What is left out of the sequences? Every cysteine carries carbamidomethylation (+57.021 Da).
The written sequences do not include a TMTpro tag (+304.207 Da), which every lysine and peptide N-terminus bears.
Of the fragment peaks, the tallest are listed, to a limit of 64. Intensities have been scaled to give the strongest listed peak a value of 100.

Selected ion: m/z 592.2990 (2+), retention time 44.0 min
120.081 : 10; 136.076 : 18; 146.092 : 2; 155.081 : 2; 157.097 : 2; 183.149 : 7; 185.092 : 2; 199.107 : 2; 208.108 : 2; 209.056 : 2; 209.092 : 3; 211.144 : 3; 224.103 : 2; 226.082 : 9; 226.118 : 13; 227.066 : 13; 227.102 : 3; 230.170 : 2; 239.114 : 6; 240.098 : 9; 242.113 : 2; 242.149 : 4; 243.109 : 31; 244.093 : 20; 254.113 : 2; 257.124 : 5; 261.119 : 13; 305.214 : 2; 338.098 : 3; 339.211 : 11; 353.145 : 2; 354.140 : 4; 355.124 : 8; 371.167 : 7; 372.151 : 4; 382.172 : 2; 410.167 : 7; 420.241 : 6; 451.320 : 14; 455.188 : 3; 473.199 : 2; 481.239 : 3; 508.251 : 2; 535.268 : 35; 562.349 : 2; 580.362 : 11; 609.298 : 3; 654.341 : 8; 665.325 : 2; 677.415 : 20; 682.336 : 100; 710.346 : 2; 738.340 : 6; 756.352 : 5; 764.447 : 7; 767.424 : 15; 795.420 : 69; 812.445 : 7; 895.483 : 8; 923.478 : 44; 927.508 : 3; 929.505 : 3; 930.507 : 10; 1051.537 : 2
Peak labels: 120.081 is imm F | 242.149 is int. LQ | 243.109 is y_2-H2O | 244.093 is y_2-NH3 | 257.124 is int. QQ | 261.119 is y_2 | 305.214 is intact tag | 371.167 is y_3-H2O | 372.151 is y_3-NH3 | 420.241 is b_1 | 535.268 is b_2 | 654.341 is a_3 | 682.336 is b_3 | 767.424 is a_4 | 795.420 is b_4 | 895.483 is a_5 | 923.478 is b_5 | 1051.537 is b_6
Likeliest peptide: DDFLQQN (confidence 99%)
Molecular formula: C45[13C]7H79N11[15N]2O18; Calculated mass: 1182.5842 Da; Protein: V-type proton ATPase catalytic subunit A (Atp6v1a, P50516); Position in protein: 517-523; Species: Mus musculus; Neutral mass: 1182.583 Da; Specificity: one end was not made by the enzyme

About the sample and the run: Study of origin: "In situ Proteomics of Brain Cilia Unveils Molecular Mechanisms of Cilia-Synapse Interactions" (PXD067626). Sampled organism(s): Mus musculus. Recorded for this sample: extract: streptavidin-enriched biotinylated proteins; fraction: fraction 2. Peptides were produced with trypsin as the protease. Fragmentation = HCD.